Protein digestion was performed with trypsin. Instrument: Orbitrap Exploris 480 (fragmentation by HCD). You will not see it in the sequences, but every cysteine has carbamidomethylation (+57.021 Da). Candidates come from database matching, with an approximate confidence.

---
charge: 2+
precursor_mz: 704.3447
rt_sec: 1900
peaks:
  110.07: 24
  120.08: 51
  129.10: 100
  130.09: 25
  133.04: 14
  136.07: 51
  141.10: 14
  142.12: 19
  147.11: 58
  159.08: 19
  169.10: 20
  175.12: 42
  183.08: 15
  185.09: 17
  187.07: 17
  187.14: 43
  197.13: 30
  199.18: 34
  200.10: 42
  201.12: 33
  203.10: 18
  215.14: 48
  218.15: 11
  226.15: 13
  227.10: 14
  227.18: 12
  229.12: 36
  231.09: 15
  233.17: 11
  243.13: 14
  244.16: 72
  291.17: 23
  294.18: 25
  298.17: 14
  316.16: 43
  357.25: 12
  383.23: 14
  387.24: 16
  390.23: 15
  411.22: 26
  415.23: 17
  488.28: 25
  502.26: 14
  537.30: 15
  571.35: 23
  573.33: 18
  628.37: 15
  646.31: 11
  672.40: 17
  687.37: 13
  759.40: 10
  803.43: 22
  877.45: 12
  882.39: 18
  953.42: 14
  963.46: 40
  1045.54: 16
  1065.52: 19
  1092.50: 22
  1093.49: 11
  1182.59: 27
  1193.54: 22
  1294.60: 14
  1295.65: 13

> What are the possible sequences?
- ITTECMVTDLPK 99%

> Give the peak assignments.
147.11 y1, 244.16 y2, 357.25 y3, 573.33 y5, 672.40 y6, 803.43 y7, 963.46 y8, 1092.50 y9, 1193.54 y10, 1294.60 y11, 215.14 b2, 129.10 y1-H2O, 130.09 y1-NH3, 226.15 y2-H2O, 197.13 b2-H2O, 298.17 b3-H2O, 187.14 a2, 133.04 imm C(cam)

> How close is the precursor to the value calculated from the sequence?
Error in ppm: -2.6 (calculated m/z 704.3465).

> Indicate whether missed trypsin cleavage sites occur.
Zero.